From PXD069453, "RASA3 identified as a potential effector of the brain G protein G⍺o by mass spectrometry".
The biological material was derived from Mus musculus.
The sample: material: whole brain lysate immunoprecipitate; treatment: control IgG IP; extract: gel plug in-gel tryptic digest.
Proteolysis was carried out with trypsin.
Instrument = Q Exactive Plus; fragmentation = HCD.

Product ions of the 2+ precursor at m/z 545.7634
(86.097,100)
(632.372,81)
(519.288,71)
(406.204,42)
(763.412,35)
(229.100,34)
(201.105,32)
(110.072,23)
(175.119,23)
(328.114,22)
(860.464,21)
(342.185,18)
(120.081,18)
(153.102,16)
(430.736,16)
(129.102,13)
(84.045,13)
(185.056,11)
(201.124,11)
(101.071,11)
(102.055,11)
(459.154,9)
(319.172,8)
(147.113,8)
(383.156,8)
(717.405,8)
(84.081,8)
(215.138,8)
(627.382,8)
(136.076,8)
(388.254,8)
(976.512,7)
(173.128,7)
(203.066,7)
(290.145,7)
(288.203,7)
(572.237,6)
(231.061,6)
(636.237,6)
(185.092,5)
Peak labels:
- y1+ +R, 175.119
- y3+ +SG, 319.172
- y4+ +S, 406.204
- y5+ +L, 519.288
- y6+ +L, 632.372
- y7+ +M, 763.412
- y8+ +P, 860.464
- y8++, 430.736
- b2+ +DD, 231.061
- b3+ +P, 328.114
- b4+ +M, 459.154
- b5+ +L, 572.237
- a2+, 203.066
- internal LS-CO, 173.128
- internal PM-CO, 201.105
- internal LS, 201.124
- internal PM, 229.100
- internal PML, 342.185
- L/I immonium, 86.097
Best candidate: DDPMLLSSGR
Estimated probability: 99%
Mods: none | Formula: C44H75N13O17S | Precursor mass error: -0.2 ppm | Share of listed intensity explained: 72% | Protein match: Protein-L-isoaspartate(D-aspartate) O-methyltransferase (Pcmt1, P23506)